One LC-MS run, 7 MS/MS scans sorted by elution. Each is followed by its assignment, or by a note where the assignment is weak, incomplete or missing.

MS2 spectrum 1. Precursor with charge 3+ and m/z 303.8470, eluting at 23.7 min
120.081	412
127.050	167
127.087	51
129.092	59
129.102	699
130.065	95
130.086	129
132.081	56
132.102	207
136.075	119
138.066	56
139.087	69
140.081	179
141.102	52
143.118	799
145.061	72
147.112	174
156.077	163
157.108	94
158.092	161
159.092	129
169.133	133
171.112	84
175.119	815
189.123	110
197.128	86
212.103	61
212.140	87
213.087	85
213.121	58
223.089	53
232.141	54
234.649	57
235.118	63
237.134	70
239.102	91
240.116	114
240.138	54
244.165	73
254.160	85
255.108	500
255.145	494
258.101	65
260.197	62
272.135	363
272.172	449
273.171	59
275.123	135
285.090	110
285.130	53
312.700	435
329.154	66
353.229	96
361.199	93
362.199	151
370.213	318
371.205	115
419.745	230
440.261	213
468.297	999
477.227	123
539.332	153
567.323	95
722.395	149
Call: AVDRPVPR
How sure: 99%
Molecular formula: C39H68N14O11; Error: -0.0 ppm; Matched intensity: 51%; Observed mass: 908.519 Da
Peak labels: {"a2": 143.118, "y1-H2O": 157.108, "y1-NH3": 158.092, "internal-PV-CO": 169.133, "b2": 171.112, "y1": 175.119, "internal-PV": 197.128, "y4²⁺": 234.649, "y2-H2O": 254.160, "y2-NH3": 255.145, "internal-DR": 272.135, "y2": 272.172, "y5²⁺": 312.700, "y3-H2O": 353.229, "y6²⁺": 370.213, "internal-VDR": 371.205, "y7²⁺": 419.745, "y4": 468.297, "y6-NH3": 722.395}

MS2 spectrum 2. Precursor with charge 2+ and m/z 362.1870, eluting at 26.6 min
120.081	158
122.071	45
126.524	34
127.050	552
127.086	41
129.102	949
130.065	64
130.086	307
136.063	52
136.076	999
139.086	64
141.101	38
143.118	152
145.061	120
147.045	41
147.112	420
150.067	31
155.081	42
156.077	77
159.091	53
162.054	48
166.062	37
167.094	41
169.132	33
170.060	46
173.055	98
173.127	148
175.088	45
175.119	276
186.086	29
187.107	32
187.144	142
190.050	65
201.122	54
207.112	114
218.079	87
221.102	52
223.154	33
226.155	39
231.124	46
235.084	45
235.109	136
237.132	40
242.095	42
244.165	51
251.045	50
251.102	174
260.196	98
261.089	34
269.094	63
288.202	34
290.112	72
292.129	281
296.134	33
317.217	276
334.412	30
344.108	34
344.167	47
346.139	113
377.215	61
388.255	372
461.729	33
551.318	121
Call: GDYAGIK
How sure: 98%
Molecular formula: C32H50N8O11; Error: -0.6 ppm; Matched intensity: 51%; Observed mass: 722.359 Da
Peak labels: {"y1-H2O": 129.102, "y1-NH3": 130.086, "immonium Y": 136.076, "a2": 145.061, "y1": 147.112, "b2": 173.055, "y2": 260.196, "internal-YAG": 292.129, "y3": 317.217, "y4": 388.255, "y5": 551.318}

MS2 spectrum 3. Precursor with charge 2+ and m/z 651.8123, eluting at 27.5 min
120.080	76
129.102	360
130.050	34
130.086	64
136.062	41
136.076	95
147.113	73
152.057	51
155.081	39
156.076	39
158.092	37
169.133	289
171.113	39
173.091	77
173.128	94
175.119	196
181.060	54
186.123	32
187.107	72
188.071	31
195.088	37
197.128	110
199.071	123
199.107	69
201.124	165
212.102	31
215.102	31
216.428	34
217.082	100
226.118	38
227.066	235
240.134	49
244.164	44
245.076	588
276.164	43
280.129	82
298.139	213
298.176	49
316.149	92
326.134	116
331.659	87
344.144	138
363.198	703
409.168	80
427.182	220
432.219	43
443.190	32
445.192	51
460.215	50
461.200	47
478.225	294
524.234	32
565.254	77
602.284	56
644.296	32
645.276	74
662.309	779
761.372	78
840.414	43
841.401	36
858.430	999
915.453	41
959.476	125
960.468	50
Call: EDVTPDTPVSDK
How sure: 50%
Observed mass: 1301.610 Da
Peak labels: {"y1-H2O": 129.102, "y1-NH3": 130.086, "y1": 147.113, "a2": 217.082, "b2-H2O": 227.066, "b2": 245.076, "internal-VTP": 298.176, "a3": 316.149, "b3-H2O": 326.134, "b3": 344.144, "b4-H2O": 427.182, "b4": 445.192, "b5-H2O": 524.234, "y7": 761.372, "y8-H2O": 840.414, "y8-NH3": 841.401, "y8": 858.430, "y9": 959.476}

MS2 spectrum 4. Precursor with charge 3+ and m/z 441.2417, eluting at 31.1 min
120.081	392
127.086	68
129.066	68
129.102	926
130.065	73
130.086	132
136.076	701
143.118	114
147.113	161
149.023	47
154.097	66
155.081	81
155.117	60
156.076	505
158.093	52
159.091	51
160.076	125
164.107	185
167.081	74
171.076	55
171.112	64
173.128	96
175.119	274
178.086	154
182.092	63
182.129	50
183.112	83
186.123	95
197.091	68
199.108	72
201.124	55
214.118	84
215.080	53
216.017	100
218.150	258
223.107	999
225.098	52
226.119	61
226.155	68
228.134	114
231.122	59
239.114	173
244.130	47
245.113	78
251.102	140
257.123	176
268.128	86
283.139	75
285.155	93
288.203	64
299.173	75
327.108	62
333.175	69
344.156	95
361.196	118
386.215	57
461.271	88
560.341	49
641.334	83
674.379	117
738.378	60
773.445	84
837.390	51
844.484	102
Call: SYVQAVNVKDAK
How sure: 99%
Molecular formula: C58H96N16O19; Error: -0.4 ppm; Matched intensity: 46%; Observed mass: 1320.703 Da
Peak labels: {"y1-H2O": 129.102, "y1-NH3": 130.086, "immonium Y": 136.076, "y1": 147.113, "y2-NH3": 201.124, "y2": 218.150, "a2": 223.107, "b2": 251.102, "internal-AVN": 285.155, "internal-VQA": 299.173, "y3": 333.175, "y4": 461.271, "y5": 560.341, "y6": 674.379, "y7": 773.445, "y8": 844.484}

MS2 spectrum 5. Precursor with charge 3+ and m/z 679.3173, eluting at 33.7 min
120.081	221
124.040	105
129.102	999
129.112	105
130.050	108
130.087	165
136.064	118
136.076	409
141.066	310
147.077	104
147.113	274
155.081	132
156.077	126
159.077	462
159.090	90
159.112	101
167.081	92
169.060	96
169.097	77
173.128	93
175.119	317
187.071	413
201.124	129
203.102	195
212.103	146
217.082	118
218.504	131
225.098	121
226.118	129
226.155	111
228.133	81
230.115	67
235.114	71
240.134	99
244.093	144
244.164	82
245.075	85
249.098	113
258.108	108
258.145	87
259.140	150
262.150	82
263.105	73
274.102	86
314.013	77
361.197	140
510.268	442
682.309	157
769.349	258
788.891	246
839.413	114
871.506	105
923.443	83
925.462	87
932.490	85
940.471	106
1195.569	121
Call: GEGDTGAPRAGGIQSGDSFTR
How sure: 90%
Molecular formula: C82H130N28O33; Error: -2.7 ppm; Matched intensity: 40%; Observed mass: 2034.930 Da
Peak labels: {"immonium F": 120.081, "immonium R": 129.112, "a2": 159.077, "b2-H2O": 169.060, "y1": 175.119, "b2": 187.071, "internal-TGA-H2O": 212.103, "internal-GAP": 226.118, "internal-GGI": 228.133, "internal-TGA": 230.115, "b3": 244.093, "y2-NH3": 259.140, "internal-GDT": 274.102, "y4": 510.268, "y6": 682.309, "y7": 769.349, "y16²⁺": 788.891, "y17²⁺": 839.413, "y12": 1195.569}

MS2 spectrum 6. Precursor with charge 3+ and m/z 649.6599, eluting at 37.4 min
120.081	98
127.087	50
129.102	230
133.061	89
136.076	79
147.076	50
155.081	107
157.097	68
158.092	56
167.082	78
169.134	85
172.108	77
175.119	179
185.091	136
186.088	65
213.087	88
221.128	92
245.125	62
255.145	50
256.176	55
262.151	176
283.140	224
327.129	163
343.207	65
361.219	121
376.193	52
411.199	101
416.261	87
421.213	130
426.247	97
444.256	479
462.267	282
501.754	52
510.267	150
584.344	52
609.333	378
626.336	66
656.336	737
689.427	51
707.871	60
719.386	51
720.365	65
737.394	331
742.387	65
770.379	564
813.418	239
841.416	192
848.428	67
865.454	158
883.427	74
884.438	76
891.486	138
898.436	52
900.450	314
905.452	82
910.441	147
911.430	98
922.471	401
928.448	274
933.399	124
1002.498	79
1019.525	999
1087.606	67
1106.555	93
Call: RVSTPDNASPGQQFTVSR
How sure: 99%
Molecular formula: C81H131N27O29; Error: -1.4 ppm; Matched intensity: 84%; Observed mass: 1945.958 Da
Peak labels: {"b2-NH3²⁺": 120.081, "internal-PG-CO": 127.087, "internal-PG": 155.081, "internal-SP-CO": 157.097, "y1-NH3": 158.092, "internal-SP-H2O": 167.082, "b3²⁺": 172.108, "y1": 175.119, "internal-SP": 185.091, "internal-NA": 186.088, "internal-PD": 213.087, "y2-NH3": 245.125, "b2": 256.176, "y2": 262.151, "internal-PGQ": 283.140, "internal-PDN": 327.129, "b3": 343.207, "y3": 361.219, "internal-PGQQ": 411.199, "a4": 416.261, "b8²⁺": 421.213, "b4-H2O": 426.247, "b4": 444.256, "y4": 462.267, "y9-NH3²⁺": 501.754, "y9²⁺": 510.267, "y5": 609.333, "b6": 656.336, "y6-H2O": 719.386, "y6-NH3": 720.365, "y6": 737.394, "a7": 742.387, "b7": 770.379, "a8": 813.418, "b8": 841.416, "y7-NH3": 848.428, "y7": 865.454, "a9": 900.450, "y8-NH3": 905.452, "b9-H2O": 910.441, "y8": 922.471, "b9": 928.448, "y9-NH3": 1002.498, "y9": 1019.525, "y10": 1106.555}

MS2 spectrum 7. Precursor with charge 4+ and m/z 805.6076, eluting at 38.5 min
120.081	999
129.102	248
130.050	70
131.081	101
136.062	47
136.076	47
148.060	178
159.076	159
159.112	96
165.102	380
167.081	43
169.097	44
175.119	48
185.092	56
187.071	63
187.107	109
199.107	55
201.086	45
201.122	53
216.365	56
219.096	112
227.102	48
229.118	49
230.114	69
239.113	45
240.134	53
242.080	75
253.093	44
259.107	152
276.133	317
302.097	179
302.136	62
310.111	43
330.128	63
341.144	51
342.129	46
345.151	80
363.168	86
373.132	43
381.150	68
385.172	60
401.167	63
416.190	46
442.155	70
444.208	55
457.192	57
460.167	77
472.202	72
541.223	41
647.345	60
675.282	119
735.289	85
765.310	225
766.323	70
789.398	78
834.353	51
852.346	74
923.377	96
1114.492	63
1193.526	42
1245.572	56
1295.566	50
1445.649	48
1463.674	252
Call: FQSAADDVASPSAEAGHDPAPTRHEPETEAE
How sure: 90%
Molecular formula: C134H199N39O54; Error: -0.4 ppm; Matched intensity: 65%; Observed mass: 3218.401 Da
Peak labels: {"immonium F": 120.081, "y1-H2O": 130.050, "internal-SA-CO": 131.081, "y1": 148.060, "internal-SA": 159.076, "internal-SP-H2O": 167.081, "internal-PA": 169.097, "internal-SP": 185.092, "internal-AD": 187.071, "internal-PT": 199.107, "y2-H2O": 201.086, "y2": 219.096, "internal-EP": 227.102, "internal-SAA": 230.114, "internal-HD": 253.093, "b2-NH3": 259.107, "b2": 276.133, "internal-ADD": 302.097, "internal-TEA": 302.136, "internal-GHD": 310.111, "y3-H2O": 330.128, "b3-H2O": 345.151, "b3": 363.168, "internal-AADD": 373.132, "internal-AGHD": 381.150, "internal-PSAE": 385.172, "internal-ADDV": 401.167, "b4-H2O": 416.190, "internal-EPET": 457.192, "y6": 675.282, "b7": 735.289, "b8": 834.353, "y8-H2O": 923.377, "y21²⁺": 1114.492, "y23²⁺": 1193.526, "y11": 1295.566, "y13-H2O": 1445.649, "y13": 1463.674}

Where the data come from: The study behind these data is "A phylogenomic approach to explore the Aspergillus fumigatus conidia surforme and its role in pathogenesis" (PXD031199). Trypsin shaving of the conidial surface of four Aspergillus species (A. fumigatus, A. fischeri, A. oerlinghausenensis, A. lentulus) in resting and swollen (4 h germinated) conidia. The aim is to find surface proteins unique to A. fumigatus. Three biological replicates per species. The sample: material: conidial surface peptides (trypsin shaving); medium: potato dextrose agar. Proteolysis was carried out with trypsin. Which instrument? Q Exactive HF.